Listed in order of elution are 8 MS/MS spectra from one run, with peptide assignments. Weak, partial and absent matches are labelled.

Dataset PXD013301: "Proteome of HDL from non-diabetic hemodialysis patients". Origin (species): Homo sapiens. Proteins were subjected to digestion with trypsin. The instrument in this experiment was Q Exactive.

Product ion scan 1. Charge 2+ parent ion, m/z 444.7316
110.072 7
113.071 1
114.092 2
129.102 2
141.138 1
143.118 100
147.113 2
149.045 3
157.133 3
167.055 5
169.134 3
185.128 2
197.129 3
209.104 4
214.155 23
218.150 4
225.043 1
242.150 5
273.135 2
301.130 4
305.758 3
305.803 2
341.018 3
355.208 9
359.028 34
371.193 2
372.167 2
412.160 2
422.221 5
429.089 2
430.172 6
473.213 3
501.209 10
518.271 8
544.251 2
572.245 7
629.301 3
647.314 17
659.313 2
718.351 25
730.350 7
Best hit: (cam)-LAEYHAK
ID confidence: good
Formula: C40H61N11O12 | Precursor neutral mass: 887.449 Da | Residues the ladder does not order: none
Marked peaks: 110.072: imm. H | 129.102: y(1)-H2O | 143.118: a(1) | 147.113: y(1) | 209.104: internal HA | 214.155: a(2) | 218.150: y(2) | 242.150: b(2) | 273.135: internal YH-CO | 301.130: internal YH | 355.208: y(3) | 371.193: b(3) | 372.167: internal YHA | 412.160: internal EYH-H2O | 430.172: internal EYH | 501.209: internal AEYH | 518.271: y(4) | 629.301: y(5)-H2O | 647.314: y(5) | 718.351: y(6)

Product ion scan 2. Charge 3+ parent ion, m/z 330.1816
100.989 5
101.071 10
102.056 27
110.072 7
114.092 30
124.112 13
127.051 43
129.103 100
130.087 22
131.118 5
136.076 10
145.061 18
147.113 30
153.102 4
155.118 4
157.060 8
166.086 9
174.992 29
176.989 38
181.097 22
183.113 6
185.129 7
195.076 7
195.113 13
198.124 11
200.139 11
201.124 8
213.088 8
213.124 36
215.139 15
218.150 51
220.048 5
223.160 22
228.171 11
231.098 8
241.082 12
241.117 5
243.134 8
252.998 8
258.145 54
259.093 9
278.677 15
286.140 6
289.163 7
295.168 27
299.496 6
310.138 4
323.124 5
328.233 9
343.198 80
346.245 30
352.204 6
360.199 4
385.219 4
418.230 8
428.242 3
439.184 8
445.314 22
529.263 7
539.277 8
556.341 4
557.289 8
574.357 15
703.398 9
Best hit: (cam)-DLEEVKAK
ID confidence: fair
Alternative assignments: D(cam)LEEVKAK, speculative
The fragments leave the site open.
Precursor neutral mass: 987.523 Da
Marked peaks, taking the likeliest candidate: 102.056: imm. E | 129.103: y(1)-H2O | 130.087: y(1)-NH3 | 145.061: a(1) | 147.113: y(1) | 200.139: y(2)-H2O | 201.124: y(2)-NH3 | 218.150: y(2) | 223.160: y(4)^2 | 258.145: a(2) | 278.677: y(5)-H2O^2 | 286.140: b(2) | 328.233: y(3)-H2O | 343.198: y(6)-H2O^2 | 346.245: y(3) | 352.204: y(6)^2 | 445.314: y(4) | 556.341: y(5)-H2O | 574.357: y(5) | 703.398: y(6)

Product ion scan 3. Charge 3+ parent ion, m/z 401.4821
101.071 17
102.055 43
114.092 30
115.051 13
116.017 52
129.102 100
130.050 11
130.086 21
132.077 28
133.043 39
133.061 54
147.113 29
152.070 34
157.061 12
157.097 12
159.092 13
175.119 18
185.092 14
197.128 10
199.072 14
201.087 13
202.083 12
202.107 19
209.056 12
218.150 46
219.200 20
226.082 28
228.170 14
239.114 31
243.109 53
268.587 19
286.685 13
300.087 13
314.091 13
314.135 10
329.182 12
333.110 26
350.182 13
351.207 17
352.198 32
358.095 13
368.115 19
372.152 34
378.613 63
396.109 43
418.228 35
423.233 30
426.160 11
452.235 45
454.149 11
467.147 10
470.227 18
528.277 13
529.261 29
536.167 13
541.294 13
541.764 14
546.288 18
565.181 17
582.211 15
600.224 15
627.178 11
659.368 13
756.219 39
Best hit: NQEAC(cam)ELSNN + an aluminium ion in place of three protons (+23.958 Da) (site open)
ID confidence: good
Precursor neutral mass: 1201.424 Da
Marked peaks: 101.071: imm. Q | 102.055: imm. E | 115.051: y(1)-H2O | 133.043: imm. C(cam) | 133.061: y(1) | 226.082: b(2)-NH3 | 243.109: b(2) | 368.115: a(3) | 396.109: b(3) | 467.147: b(4) | 627.178: b(5) | 756.219: b(6)

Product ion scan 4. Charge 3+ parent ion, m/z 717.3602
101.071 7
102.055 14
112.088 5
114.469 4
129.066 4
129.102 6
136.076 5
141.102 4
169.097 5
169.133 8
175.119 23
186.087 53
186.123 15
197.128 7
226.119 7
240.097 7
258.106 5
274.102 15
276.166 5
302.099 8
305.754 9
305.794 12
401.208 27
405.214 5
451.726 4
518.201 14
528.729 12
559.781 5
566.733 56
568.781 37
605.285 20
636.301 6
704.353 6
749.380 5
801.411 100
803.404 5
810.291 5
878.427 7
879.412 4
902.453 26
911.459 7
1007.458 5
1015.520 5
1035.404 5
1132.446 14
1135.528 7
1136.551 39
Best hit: (cam)-AYKSELEEQLTPVAEETR
ID confidence: tentative
Alternative assignments: AYK(cam)SELEEQLTPVAEETR, speculative; AYKSE(cam)LEEQLTPVAEETR, speculative
The fragments leave the site open.
Precursor neutral mass: 2149.059 Da
Marked peaks, taking the likeliest candidate: 101.071: a(1) | 102.055: imm. E | 112.088: imm. R-NH3 | 129.066: b(1) | 136.076: imm. Y | 175.119: y(1) | 276.166: y(2) | 401.208: y(7)^2 | 405.214: y(3) | 451.726: y(8)^2 | 605.285: y(5) | 636.301: b(5) | 704.353: y(6) | 749.380: b(6) | 801.411: y(7) | 878.427: b(7) | 902.453: y(8) | 1007.458: b(8) | 1135.528: b(9)

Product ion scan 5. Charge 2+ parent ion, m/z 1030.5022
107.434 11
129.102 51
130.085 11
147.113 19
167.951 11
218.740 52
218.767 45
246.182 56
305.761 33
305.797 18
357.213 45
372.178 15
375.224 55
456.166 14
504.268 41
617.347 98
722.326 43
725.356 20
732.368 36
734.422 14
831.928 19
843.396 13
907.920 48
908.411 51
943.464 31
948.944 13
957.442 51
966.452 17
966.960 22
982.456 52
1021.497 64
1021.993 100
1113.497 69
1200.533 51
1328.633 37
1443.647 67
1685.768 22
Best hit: ETASLRQ(deam)EM(ox)HKDLEEVK
ID confidence: fair
Precursor neutral mass: 2058.990 Da
Marked peaks: 129.102: y(1)-H2O | 130.085: y(1)-NH3 | 147.113: y(1) | 246.182: y(2) | 357.213: y(3)-H2O | 372.178: internal LEE | 375.224: y(3) | 504.268: y(4) | 617.347: y(5) | 722.326: b(12)^2 | 732.368: y(6) | 843.396: b(14)^2 | 907.920: b(15)^2 | 948.944: b(16)-NH3^2 | 957.442: b(16)^2 | 1021.497: p-H2O^2 | 1021.993: p-NH3^2 | 1200.533: b(10) | 1328.633: b(11) | 1443.647: b(12) | 1685.768: b(14)

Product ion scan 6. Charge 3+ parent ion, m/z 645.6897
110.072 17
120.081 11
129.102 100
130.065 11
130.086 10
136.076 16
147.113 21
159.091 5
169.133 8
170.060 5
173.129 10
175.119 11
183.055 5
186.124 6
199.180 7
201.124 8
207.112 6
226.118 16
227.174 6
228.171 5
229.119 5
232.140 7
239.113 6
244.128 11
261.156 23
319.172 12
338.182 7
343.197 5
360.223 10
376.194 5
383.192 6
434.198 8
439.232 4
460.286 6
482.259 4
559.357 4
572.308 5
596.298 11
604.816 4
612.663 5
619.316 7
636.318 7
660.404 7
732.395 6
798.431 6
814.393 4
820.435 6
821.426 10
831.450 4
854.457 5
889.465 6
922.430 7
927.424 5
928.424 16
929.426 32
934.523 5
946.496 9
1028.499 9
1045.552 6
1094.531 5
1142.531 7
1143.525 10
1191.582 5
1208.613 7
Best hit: unidentified
Precursor neutral mass: 1934.047 Da

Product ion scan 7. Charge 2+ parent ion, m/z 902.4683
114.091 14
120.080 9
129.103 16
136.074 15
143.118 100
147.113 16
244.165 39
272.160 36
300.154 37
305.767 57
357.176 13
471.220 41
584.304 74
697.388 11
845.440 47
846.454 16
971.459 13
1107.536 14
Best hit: (cam)-IEGNLIFDPNNYLPK
ID confidence: fair
Precursor neutral mass: 1802.922 Da
Marked peaks: 120.080: imm. F | 129.103: y(1)-H2O | 136.074: imm. Y | 143.118: a(1) | 147.113: y(1) | 244.165: y(2) | 272.160: a(2) | 300.154: b(2) | 357.176: b(3) | 471.220: b(4) | 584.304: b(5) | 697.388: b(6) | 845.440: y(7) | 1107.536: y(9)

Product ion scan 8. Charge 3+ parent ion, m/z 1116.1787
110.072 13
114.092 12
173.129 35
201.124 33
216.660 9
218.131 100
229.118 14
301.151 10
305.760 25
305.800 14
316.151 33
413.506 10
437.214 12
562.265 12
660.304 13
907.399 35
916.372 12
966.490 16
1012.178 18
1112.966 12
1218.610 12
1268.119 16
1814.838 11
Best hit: SLDFNTLVDNISVDPETGDLWVGC(cam)HPNGM(ox)K
ID confidence: tentative
Precursor neutral mass: 3345.514 Da
Marked peaks: 110.072: imm. H | 173.129: a(2) | 201.124: b(2) | 316.151: b(3) | 562.265: y(5) | 660.304: b(6)-H2O | 907.399: y(16)^2 | 916.372: y(8)